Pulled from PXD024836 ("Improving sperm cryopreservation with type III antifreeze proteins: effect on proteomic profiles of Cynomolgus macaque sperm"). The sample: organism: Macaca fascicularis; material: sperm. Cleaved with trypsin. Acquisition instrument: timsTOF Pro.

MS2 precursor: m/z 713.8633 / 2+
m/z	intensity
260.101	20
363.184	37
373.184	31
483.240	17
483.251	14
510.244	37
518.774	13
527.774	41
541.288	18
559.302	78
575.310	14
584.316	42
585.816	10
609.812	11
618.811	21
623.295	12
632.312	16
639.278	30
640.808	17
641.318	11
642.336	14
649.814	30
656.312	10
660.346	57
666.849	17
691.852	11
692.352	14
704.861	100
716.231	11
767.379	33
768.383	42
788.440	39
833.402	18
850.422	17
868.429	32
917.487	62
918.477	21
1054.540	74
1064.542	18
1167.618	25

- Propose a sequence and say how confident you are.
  {"C(cam)VLHEKTPVSEK": "very high"}

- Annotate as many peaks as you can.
  * 260.10 = b2
* 363.18 = y3
* 373.18 = b3
* 483.25 = b8++
* 510.24 = b4
* 518.77 = y9-H2O++
* 527.77 = y9++
* 541.29 = y5-H2O
* 559.30 = y5
* 575.31 = y10-H2O++
* 584.32 = y10++
* 639.28 = b5
* 640.81 = b11++
* 642.34 = y6-H2O
* 660.35 = y6
* 704.86 = prec-H2O++
* 767.38 = b6
* 788.44 = y7
* 850.42 = b7-H2O
* 868.43 = b7
* 917.49 = y8
* 1054.54 = y9
* 1064.54 = b9
* 1167.62 = y10

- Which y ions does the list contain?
  y3, y5, y6, y7, y8, y9 and y10.

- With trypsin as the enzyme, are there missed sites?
  1 left uncut: after K6.